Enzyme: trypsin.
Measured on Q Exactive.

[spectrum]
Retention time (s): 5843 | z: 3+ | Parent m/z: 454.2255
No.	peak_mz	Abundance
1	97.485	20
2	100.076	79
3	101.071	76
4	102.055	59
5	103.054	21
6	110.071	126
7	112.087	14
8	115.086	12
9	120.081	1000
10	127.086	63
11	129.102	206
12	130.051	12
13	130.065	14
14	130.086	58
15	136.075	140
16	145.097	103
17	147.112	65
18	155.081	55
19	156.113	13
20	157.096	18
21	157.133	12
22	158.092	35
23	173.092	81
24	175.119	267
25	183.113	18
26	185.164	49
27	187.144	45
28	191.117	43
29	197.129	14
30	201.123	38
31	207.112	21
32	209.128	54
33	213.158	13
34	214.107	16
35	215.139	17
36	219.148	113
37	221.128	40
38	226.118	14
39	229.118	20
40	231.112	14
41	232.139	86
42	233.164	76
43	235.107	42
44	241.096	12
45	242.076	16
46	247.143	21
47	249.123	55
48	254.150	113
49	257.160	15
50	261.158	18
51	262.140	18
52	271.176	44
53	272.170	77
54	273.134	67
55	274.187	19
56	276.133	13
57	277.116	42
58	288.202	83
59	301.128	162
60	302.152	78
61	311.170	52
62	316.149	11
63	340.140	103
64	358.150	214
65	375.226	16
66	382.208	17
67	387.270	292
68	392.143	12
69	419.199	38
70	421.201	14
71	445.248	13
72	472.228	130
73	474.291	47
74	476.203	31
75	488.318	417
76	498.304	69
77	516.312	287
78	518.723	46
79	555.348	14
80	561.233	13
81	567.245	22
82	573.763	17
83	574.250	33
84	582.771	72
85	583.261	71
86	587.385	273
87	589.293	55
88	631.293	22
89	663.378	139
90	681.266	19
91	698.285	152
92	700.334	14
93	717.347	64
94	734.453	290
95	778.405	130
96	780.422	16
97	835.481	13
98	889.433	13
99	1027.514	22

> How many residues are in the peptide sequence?
The peptide has 11 residues.

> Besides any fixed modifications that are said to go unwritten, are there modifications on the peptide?
The answer is no.

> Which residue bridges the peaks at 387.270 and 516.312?
The peaks are 129.042 apart, matching glutamate (E) with residue mass 129.043.

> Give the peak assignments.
[(175.119, "y1"), (288.202, "y2"), (387.270, "y3"), (516.312, "y4"), (663.378, "y5"), (778.405, "y6"), (301.128, "b2"), (358.150, "b3"), (583.261, "b5"), (698.285, "b6"), (158.092, "y1-NH3"), (271.176, "y2-NH3"), (498.304, "y4-H2O"), (889.433, "y7-NH3"), (340.140, "b3-H2O"), (681.266, "b6-NH3"), (273.134, "a2"), (127.086, "GP-CO internal"), (155.081, "GP internal"), (185.164, "VL-CO internal"), (201.123, "EV-CO internal"), (213.158, "VL internal"), (226.118, "PQ internal"), (229.118, "EV internal"), (249.123, "FE-CO internal"), (277.116, "FE internal"), (392.143, "DFE internal"), (101.071, "imm. Q"), (102.055, "imm. E"), (110.071, "imm. H"), (112.087, "imm. R-NH3"), (120.081, "imm. F"), (136.075, "imm. Y")]

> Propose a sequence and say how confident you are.
HYGPQDFEVLR - confident, 99%